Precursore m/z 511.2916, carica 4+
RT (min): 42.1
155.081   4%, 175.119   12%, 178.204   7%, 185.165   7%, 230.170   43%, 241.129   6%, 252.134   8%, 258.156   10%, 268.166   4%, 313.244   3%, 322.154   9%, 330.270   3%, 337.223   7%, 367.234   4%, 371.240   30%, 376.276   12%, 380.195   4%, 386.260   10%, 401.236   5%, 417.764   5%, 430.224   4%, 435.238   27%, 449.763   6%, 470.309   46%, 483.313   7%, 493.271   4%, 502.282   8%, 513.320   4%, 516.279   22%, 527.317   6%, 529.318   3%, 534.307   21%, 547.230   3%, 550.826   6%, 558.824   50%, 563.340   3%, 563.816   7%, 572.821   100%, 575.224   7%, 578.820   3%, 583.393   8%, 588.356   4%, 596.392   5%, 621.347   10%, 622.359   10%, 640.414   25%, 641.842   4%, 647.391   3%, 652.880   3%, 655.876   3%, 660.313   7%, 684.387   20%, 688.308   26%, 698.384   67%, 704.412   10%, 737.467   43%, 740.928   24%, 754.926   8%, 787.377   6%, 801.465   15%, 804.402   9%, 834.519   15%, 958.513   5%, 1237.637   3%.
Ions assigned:
m/z 175.12: y1 +R
m/z 322.15: y2 +M[Oxidation]
m/z 435.24: y3 +I
m/z 534.31: y4 +V
m/z 647.39: y5 +I
m/z 704.41: y6 +G
m/z 801.47: y7 +P
m/z 401.24: y7^2
m/z 449.76: y8^2 +P
m/z 430.22: b3 +IC[Carbamidomethyl]R
m/z 688.31: b5 +EE
m/z 787.38: b6 +V
m/z 572.82: b7^2 +K[TMT6plex]
m/z 621.35: b8^2 +P
m/z 698.38: b10^2 +PG
m/z 754.93: b11^2 +I
m/z 258.16: y2-CH4SO
m/z 371.24: y3-CH4SO
m/z 470.31: y4-CH4SO
m/z 583.39: y5-CH4SO
m/z 640.41: y6-CH4SO
m/z 737.47: y7-CH4SO
m/z 834.52: y8-CH4SO
m/z 417.76: y8-CH4SO^2
m/z 563.82: b7-H2O^2
m/z 660.31: a5
m/z 252.13: internal-PPG
m/z 268.17: internal-PGI
m/z 367.23: internal-PGIV
m/z 575.22: internal-C[Carbamidomethyl]REE
m/z 230.17: whole tag
Match: IC[Carbamidomethyl]REEVK[TMT6plex]PPGIVIM[Oxidation]R
Confidence: 0.99
Also possible: -
Molecular formula: C86[13C]4H157N24[15N]O24S2; Monoisotopic mass: 2041.1379 Da; Share of listed intensity explained: 69%; Bonds covered: 11 of 14; Source protein: Phytanoyl-CoA dioxygenase, peroxisomal (Phyh, O35386); Organism: Mus musculus; Measured neutral mass: 2041.137 Da

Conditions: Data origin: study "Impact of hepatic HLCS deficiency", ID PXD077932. Sample source (organism): Mus musculus. The sample: run type: fraction series; material: liver; genotype: Hlcs floxed; time: 24 h fasted; tmt mix: eGFP-injected control and iCre-injected Hlcs liver knockout; fraction: 14. Digestion protease: trypsin. Instrument: Orbitrap Fusion Lumos, HCD.